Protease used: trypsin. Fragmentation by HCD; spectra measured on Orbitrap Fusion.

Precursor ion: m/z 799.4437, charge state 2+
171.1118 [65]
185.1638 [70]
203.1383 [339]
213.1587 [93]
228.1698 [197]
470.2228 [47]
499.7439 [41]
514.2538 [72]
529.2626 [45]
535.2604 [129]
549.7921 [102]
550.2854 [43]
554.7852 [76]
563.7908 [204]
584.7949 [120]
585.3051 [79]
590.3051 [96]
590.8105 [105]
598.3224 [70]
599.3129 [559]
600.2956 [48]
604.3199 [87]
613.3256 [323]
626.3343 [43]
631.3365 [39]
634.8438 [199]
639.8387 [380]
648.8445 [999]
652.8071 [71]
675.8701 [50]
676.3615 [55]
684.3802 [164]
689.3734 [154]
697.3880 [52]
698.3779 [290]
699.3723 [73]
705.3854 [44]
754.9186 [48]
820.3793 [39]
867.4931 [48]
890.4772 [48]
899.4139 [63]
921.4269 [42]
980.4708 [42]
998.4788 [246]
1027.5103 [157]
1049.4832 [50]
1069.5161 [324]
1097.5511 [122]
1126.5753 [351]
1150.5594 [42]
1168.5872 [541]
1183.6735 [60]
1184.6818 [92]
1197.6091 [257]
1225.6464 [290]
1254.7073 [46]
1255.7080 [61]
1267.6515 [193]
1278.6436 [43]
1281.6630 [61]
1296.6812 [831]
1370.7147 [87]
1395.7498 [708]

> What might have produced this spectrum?
VKPGDTVGTGDVVAVIA
Confidence: 99%

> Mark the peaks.
y2 203.1383
y15 1370.7147
b2 228.1698
b6 598.3224
b7 697.3880
b11 1027.5103
b11^2 514.2538
b12 1126.5753
b12^2 563.7908
b13 1225.6464
b13^2 613.3256
b14 1296.6812
b14^2 648.8445
b15 1395.7498
b15^2 698.3779
b16^2 754.9186
b12-18^2 554.7852
b13-18^2 604.3199
b14-18^2 639.8387
b15-18^2 689.3734
internal VA 171.1118
internal VI-28 185.1638
internal VI 213.1587
internal PGDTV 470.2228

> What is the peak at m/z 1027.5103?
The m/z 1027.5103 peak is b11, meaning the first 11 residues (VKPGDTVGTGD), charge 1+.